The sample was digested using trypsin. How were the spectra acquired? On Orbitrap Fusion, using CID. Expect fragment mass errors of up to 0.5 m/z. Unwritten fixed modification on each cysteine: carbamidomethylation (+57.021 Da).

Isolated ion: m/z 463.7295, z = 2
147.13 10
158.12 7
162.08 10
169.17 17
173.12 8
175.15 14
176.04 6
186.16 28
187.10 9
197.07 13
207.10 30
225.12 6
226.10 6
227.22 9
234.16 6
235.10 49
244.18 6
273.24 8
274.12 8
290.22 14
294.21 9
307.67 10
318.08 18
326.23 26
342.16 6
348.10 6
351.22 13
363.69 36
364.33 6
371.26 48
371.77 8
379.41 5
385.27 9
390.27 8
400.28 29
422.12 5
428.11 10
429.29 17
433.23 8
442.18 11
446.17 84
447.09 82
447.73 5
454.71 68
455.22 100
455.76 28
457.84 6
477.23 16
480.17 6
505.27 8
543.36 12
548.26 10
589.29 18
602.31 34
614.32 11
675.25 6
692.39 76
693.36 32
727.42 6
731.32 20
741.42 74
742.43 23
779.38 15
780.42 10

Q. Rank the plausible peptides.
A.
#1 FSGSTVNSK, 99%

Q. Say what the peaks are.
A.
* 147.13 = y(1)
* 207.10 = a(2)
* 234.16 = y(2)
* 235.10 = b(2)
* 348.10 = y(3)
* 390.27 = y(8)(2+)
* 454.71 = parent-H2O(2+)
* 480.17 = b(5)
* 548.26 = y(5)
* 692.39 = y(7)
* 779.38 = y(8)

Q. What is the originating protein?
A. Amine oxidase (AB1Y20_006570, A0AB34J111), residues 199 to 207.

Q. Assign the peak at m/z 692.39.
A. It is y(7) at m/z 692.39: the last 7 residues (GSTVNSK), charge 1+.